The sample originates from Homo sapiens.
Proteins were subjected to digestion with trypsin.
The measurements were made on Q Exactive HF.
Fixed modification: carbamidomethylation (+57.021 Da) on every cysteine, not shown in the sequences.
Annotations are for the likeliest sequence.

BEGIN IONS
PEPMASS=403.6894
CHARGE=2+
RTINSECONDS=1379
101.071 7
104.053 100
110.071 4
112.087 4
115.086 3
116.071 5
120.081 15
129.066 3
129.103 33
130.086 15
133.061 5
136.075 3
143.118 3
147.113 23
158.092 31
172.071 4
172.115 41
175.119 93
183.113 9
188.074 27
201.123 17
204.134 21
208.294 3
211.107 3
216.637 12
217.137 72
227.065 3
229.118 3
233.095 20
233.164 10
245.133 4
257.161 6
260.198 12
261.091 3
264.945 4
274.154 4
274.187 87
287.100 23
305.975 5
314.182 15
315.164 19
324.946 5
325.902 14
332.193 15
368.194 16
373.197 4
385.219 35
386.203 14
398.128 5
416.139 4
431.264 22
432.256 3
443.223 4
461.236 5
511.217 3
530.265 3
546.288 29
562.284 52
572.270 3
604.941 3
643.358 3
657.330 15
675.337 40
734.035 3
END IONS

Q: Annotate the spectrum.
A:
m/z 147.113: y(1)
m/z 260.198: y(2)
m/z 431.264: y(4)
m/z 546.288: y(5)
m/z 675.337: y(6)
m/z 261.091: b(2)
m/z 129.103: y(1)-H2O
m/z 130.086: y(1)-NH3
m/z 657.330: y(6)-H2O
m/z 233.095: a(2)
m/z 287.100: internal-DGN
m/z 416.139: internal-EDGN
m/z 104.053: imm(M)

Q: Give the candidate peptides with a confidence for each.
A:
* MEDGNIK: confident

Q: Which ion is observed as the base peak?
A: m/z: 104.053 | Ion: imm(M) | Description: the immonium ion of methionine

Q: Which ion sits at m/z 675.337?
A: For m/z 675.337, the assignment is y(6): the last 6 residues (EDGNIK), charge 1+.